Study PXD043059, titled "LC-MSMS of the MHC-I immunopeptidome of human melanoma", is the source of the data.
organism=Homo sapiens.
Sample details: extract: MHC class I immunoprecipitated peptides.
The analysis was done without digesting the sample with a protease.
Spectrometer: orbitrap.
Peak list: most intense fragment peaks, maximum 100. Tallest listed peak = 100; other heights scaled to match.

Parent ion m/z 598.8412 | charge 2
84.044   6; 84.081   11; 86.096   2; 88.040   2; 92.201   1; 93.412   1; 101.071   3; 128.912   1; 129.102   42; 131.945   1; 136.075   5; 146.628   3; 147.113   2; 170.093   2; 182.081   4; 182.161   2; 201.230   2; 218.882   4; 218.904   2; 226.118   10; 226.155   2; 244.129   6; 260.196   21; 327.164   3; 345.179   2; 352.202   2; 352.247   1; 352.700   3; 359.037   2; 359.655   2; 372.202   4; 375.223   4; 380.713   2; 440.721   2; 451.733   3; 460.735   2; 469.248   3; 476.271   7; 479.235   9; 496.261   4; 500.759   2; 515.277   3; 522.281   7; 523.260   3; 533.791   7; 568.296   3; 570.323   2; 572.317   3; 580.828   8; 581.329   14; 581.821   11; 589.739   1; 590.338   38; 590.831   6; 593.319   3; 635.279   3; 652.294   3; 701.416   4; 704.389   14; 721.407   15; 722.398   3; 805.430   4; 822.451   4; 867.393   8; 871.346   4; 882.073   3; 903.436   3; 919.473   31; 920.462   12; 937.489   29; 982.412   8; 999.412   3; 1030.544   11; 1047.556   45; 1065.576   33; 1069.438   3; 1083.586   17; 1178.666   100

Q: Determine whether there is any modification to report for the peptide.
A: The answer is no.

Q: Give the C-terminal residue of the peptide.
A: The residue is leucine or isoleucine (L/I).

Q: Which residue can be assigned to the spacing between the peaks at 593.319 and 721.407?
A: The match is lysine (K): gap 128.088, residue mass 128.095.

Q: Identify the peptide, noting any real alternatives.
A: {"QPRNPKTDKL": "99%"}

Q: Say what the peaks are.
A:
- 84.044: immonium Q-NH3
- 84.081: immonium K-NH3
- 86.096: immonium L/I
- 88.040: immonium D
- 101.071: a1
- 226.118: b2
- 226.155: internal PK
- 244.129: internal DK
- 260.196: y2
- 352.202: b6-H2O²⁺
- 375.223: y3
- 460.735: b8-NH3²⁺
- 469.248: b8²⁺
- 476.271: y4
- 479.235: b4-NH3
- 496.261: b4
- 570.323: internal PKTDK
- 593.319: b5
- 701.416: y6
- 704.389: b6-NH3
- 721.407: b6
- 805.430: b7-NH3
- 822.451: b7
- 919.473: b8-H2O
- 920.462: b8-NH3
- 937.489: b8
- 1047.556: b9-H2O
- 1065.576: b9

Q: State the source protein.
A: Sodium/potassium-transporting ATPase subunit alpha-1 (ATP1A1, P05023), residues 835 to 844.